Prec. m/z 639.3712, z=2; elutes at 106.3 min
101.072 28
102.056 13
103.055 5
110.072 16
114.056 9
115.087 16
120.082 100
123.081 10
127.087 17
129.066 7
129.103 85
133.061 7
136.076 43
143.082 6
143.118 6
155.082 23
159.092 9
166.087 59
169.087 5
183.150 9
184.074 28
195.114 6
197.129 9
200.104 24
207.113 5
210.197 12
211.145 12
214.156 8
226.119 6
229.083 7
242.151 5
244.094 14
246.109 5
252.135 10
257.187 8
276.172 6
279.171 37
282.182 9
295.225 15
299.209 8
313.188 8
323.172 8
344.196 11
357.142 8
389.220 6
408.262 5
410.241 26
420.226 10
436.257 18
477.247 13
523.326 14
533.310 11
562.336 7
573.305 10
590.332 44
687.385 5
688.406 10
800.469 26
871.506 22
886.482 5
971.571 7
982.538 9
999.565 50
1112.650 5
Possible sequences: {"GPPPQLPLAQIF": "very high, 99%"}
Modified residues: none | Elemental formula: C62H96N14O15 | Theoretical neutral mass: 1276.7180 Da | Error: +7.7 ppm | Share of listed intensity explained: 63% | Cleavages seen: 9 of 11 | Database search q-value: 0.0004 | From protein: Brevican core protein (Bcan, Q61361) | Position in protein: 792-803 | Species: Mus musculus | Precursor neutral mass: 1276.728 Da
Fragment ions: [(101.07, "Imm-Q"), (120.08, "Imm-F"), (127.09, "a2+"), (155.08, "b2+"), (166.09, "y1+"), (183.15, "LP-CO internal"), (195.11, "PP internal"), (200.10, "AQ internal"), (211.15, "LP internal"), (214.16, "QL-CO internal"), (226.12, "PQ internal"), (242.15, "QL internal"), (252.14, "b3+"), (279.17, "y2+"), (282.18, "PLA internal"), (313.19, "LAQ internal"), (323.17, "PPQ internal"), (389.22, "y3-H2O+"), (410.24, "PLAQ internal"), (420.23, "PPPQ internal"), (436.26, "PPQL internal"), (477.25, "b5+"), (523.33, "PLAQI internal"), (533.31, "PPPQL internal"), (562.34, "a6+"), (573.31, "b6-NH3+"), (590.33, "b6+"), (687.39, "b7+"), (688.41, "y6+"), (800.47, "b8+"), (871.51, "b9+"), (971.57, "a10+"), (982.54, "b10-NH3+"), (999.57, "b10+"), (1112.65, "b11+")]

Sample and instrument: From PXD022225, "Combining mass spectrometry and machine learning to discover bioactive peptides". The analysed material came from Mus musculus. Conditions of this sample: material: brain; strain: C57BL/KS; genotype: Lepr db/+; health: lean control; time: age 15 weeks. There was no protease digestion in this experiment. Frag. method: HCD.